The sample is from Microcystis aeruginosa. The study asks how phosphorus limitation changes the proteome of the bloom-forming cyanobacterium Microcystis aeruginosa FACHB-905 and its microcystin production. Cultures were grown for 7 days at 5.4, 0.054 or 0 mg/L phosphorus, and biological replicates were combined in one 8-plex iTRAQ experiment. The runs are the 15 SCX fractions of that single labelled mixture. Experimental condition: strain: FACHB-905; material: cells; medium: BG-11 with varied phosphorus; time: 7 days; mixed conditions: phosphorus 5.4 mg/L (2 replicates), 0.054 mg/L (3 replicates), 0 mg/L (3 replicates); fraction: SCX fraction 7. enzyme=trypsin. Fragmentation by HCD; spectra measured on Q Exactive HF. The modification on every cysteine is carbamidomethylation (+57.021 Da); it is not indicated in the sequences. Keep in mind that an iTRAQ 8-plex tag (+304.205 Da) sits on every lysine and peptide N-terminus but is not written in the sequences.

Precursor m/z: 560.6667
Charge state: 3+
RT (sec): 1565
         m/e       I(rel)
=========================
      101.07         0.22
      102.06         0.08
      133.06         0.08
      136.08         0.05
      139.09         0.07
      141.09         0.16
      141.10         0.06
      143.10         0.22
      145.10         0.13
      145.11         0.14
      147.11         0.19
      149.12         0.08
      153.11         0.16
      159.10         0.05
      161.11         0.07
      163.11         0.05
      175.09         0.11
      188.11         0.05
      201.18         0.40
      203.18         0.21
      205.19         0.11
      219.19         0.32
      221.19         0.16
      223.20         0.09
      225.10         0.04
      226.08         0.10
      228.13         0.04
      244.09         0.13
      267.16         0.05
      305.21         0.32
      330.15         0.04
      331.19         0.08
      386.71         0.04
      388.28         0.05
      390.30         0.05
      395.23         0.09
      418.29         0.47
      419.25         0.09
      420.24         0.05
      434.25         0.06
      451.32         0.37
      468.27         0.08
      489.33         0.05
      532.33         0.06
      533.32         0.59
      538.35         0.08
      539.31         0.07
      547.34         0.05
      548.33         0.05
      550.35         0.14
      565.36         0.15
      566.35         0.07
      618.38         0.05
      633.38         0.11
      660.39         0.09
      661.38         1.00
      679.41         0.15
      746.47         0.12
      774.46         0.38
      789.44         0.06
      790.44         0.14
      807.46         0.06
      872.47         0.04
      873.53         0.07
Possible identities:
1) IDQLVQNNK: 99%
Modified residues: only the fixed ones | Monoisotopic mass: 1678.9827 Da | Bonds covered: 8 of 8 | Protein: Glutaredoxin (MAE_53920, B0JGE8) | Protein's organism: Microcystis aeruginosa | Measured neutral mass: 1678.978 Da
Interpreted peaks: 101.07 immonium Q | 305.21 intact tag | 390.30 a1 | 418.29 b1 | 451.32 y1 | 533.32 b2 | 548.33 y2-NH3 | 565.36 y2 | 633.38 a3 | 661.38 b3 | 679.41 y3 | 746.47 a4 | 774.46 b4 | 790.44 y4-NH3 | 807.46 y4 | 873.53 b5